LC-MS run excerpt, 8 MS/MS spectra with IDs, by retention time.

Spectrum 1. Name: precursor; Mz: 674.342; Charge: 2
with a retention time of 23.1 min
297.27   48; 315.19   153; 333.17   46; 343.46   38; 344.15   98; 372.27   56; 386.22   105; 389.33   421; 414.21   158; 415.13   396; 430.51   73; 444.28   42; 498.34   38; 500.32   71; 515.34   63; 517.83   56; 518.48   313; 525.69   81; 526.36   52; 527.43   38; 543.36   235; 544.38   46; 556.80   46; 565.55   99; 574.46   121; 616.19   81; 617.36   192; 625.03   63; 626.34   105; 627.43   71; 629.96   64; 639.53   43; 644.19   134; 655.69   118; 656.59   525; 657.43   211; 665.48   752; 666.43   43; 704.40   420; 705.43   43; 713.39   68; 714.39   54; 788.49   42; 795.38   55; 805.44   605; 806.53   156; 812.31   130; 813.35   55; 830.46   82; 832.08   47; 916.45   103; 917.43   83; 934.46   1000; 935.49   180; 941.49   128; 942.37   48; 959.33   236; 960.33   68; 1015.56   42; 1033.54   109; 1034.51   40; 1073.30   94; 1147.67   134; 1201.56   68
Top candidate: VTNVETSVENQK
Confidence in the match: 99%
Source protein: Copper transport protein ATOX1 (A0A8W8L3T9)
Ion assignments: y8 934.46, prec-18^2+ 665.48, y7 805.44, y3 389.33, y6 704.40, y4 518.48, b9 959.33, b5 543.36, y5 617.36, y8 13C 935.49, b4 414.21, y7 13C 806.53, b3 315.19, b6 644.19, y10 1147.67, b8-18 812.31, b9-18 941.49, y10^2+ 574.46, y9 1033.54, b6-18 626.34, a4 386.22, y8-18 916.45, y10-18^2+ 565.55, b10 1073.30, b8 830.46, y4-18 500.32, b7-18 713.39, b11 1201.56, b9 13C 960.33, a5 515.34, y11^2+ 625.03, y3-17 372.27, b5-17 526.36, b3-18 297.27, b5 13C 544.38, y6 13C 705.43, y7-17 788.49, y9-18 1015.56, y9 13C 1034.51

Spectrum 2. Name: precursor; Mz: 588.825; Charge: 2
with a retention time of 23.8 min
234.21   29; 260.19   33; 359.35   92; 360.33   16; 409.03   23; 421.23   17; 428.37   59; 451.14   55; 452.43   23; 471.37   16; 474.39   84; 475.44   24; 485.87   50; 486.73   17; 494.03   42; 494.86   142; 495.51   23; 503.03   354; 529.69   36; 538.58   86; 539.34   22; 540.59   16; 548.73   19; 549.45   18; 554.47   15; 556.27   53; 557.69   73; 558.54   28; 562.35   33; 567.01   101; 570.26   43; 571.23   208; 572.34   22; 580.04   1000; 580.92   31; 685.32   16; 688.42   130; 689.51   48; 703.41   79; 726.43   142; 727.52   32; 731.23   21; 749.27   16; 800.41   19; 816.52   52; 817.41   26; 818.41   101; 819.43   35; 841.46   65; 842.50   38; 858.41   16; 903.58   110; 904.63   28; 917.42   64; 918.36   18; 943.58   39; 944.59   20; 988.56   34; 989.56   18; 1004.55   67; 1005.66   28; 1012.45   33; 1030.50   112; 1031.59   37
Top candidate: TATSKVDDVIK
Confidence in the match: 90%
Ion assignments: prec-18^2+ 580.04, y9^2+ 503.03, b6-17 or y5-18 571.23, y6 688.42, b10 1030.50, y8 903.58, b8 818.41, y3 359.35, y10^2+ 538.58, y4 474.39, b7 703.41, y9 1004.55, b9 917.42, y7 816.52, y6 13C 689.51, b6-18 570.26, b10 13C 1031.59, b8 13C 819.43, y2 260.19, y9 13C 1005.66, y8 13C 904.63, y7 13C 817.41, y4 13C 475.44, y8^2+ 452.43, b8-18 800.41, b9 13C 918.36, y3 13C 360.33

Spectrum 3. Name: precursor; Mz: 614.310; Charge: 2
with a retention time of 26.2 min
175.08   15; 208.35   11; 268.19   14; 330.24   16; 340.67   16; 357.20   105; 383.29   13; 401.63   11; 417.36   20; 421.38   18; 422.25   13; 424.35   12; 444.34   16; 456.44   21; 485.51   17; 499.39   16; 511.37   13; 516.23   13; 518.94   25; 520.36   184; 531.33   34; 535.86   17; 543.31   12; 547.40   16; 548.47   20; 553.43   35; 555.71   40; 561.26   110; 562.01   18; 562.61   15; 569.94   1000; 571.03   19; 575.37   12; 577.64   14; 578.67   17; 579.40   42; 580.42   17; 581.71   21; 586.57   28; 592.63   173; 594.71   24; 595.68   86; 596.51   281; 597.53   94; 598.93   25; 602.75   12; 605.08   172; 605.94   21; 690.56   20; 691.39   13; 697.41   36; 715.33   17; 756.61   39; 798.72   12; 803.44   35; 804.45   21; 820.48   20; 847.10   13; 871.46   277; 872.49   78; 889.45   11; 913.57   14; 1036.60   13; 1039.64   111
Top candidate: RPYNPQDPAVA
Confidence in the match: 95%
Ion assignments: b10^2+ 569.94, b7 871.46, b9^2+ 520.36, prec-18^2+ 605.08, b9 1039.64, y4 357.20, b7 13C 872.49, b6 756.61, y7 697.41, b4 531.33

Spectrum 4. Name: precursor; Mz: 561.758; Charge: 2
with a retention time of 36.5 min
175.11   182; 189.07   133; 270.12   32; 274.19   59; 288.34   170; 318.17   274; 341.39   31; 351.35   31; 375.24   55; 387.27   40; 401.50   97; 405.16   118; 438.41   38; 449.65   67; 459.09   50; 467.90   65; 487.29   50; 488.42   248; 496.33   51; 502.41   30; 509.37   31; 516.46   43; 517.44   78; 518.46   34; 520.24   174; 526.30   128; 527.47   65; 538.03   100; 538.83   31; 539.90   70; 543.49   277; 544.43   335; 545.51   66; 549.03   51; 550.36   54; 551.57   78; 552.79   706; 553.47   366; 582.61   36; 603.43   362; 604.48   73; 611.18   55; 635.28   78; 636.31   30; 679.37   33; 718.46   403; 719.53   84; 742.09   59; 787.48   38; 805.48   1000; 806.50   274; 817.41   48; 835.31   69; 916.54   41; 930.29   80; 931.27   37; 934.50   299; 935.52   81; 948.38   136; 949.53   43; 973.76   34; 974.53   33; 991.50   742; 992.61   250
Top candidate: MGESDDSLIR
Confidence in the match: 99%
Ion assignments: y7 805.48, y9 991.50, prec-18^2+ 552.79, y6 718.46, y5 603.43, y8 934.50, y7 13C 806.50, b3 318.17, y9 13C 992.61, y4 488.42, y1 175.11, b5 520.24, y2 288.34, b9 948.38, b2 189.07, b4 405.16, y3 401.50, y6 13C 719.53, y8 13C 935.52, b6 635.28, y5 13C 604.48, b8 835.31, y8^2+ 467.90, y9^2+ 496.33, b8-18 817.41, b9 13C 949.53, y8-18 916.54, b4-18 387.27, y7-18 787.48, b6 13C 636.31

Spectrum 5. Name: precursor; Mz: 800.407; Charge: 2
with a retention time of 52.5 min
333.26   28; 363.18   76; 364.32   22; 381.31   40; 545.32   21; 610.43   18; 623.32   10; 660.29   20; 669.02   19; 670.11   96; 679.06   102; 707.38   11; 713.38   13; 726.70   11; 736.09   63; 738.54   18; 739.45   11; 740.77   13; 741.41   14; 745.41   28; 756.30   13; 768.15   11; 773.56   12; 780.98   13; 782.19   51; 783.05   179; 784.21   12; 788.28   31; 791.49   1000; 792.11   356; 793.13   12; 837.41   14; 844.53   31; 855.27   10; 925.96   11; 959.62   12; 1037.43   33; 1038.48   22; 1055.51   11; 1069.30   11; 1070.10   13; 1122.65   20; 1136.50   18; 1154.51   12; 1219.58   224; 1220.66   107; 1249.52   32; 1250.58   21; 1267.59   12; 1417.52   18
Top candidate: ENHPYDVAEVISVK
Confidence in the match: 99%
Ion assignments: prec-18^2+ 791.49, y11 1219.58, y11 13C 1220.66, y12^2+ 679.06, y12-18^2+ 670.11, b3-18 363.18, y13^2+ 736.09, b3 381.31, b9-18 1037.43, b11-18 1249.52, y8 844.53, y7 745.41, y3 333.26, b3-18 13C 364.32, y5 545.32, y10 1122.65, b11 1267.59, b10 1154.51

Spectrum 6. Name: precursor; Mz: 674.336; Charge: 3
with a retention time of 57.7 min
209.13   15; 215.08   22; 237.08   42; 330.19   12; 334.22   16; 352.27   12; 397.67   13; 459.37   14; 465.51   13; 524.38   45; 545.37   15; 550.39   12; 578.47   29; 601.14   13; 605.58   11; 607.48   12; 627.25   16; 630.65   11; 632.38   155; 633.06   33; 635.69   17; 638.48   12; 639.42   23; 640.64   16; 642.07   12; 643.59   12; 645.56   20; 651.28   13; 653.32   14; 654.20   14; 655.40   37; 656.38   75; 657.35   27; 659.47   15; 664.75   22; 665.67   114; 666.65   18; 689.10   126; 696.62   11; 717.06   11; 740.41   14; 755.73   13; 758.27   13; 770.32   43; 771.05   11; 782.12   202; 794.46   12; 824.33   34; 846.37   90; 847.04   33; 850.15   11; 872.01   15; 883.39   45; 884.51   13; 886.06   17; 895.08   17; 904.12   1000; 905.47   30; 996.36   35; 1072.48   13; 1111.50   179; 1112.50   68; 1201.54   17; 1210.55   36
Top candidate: TLDEWLPASVDM(+15.99)KPSTSK
Confidence in the match: 90%
Ion assignments: y16^2+ 904.12, y14^2+ 782.12, y12^2+ 632.38, y13^2+ 689.10, y15^2+ 846.37, b2 215.08

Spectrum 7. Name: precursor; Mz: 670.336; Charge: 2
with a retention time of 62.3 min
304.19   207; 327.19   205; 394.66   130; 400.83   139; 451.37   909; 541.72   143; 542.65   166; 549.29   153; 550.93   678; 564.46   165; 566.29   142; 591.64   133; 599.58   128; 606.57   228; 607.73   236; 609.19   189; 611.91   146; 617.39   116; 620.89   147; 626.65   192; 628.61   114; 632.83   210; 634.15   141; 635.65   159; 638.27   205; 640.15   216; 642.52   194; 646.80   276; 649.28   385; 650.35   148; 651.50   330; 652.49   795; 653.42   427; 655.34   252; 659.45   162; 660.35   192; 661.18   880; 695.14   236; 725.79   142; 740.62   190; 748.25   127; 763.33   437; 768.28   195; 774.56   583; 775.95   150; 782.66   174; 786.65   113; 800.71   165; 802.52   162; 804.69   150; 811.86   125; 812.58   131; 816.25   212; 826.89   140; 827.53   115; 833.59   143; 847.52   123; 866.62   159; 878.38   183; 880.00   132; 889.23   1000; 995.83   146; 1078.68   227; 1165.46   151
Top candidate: (-17.03)-QQPDNPLIFER
Confidence in the match: 95%
Ion assignments: y3 451.37, prec-18^2+ 661.18, y9^2+ 550.93, y6 774.56, y2 304.19, y4 564.46, y5-18 659.45, b5-17 549.29, b10 1165.46, b5 566.29

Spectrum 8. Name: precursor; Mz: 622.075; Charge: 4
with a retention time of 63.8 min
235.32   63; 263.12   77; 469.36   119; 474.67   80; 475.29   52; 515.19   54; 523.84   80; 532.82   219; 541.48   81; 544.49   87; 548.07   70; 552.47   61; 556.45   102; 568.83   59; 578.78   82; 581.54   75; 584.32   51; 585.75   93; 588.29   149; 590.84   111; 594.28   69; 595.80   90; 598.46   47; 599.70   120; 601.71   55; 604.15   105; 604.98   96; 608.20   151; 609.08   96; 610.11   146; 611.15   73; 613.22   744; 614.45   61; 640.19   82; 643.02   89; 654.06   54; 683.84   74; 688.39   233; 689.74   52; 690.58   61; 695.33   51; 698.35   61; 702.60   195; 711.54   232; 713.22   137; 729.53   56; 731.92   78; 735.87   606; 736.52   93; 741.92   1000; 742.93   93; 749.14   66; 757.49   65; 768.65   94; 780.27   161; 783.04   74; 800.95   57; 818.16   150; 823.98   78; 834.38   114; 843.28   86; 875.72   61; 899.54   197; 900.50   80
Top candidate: FDSSLDRNEPFKFTLGSGQVIK
Confidence in the match: 90%
Source protein: peptidylprolyl isomerase (CGI_10022305, K1R1I0)
Ion assignments: y20^3+ 741.92, b16-18^3+ or y6-18 613.22, y20-18^3+ 735.87, y7 688.39, y13^2+ 711.54, b9^2+ 532.82, b15^2+ 899.54, y4-18 469.36, y5 544.49, b14^2+ 843.28, b2 263.12

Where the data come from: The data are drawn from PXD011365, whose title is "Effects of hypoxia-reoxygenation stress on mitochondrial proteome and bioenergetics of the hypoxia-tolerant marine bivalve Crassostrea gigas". The sample material stems from Magallana gigas. Recorded for this sample: material: gill mitochondria. The digest was prepared with trypsin. Spectra were acquired by CID fragmentation. Low-resolution MS/MS; allow 0.5 m/z on fragment masses.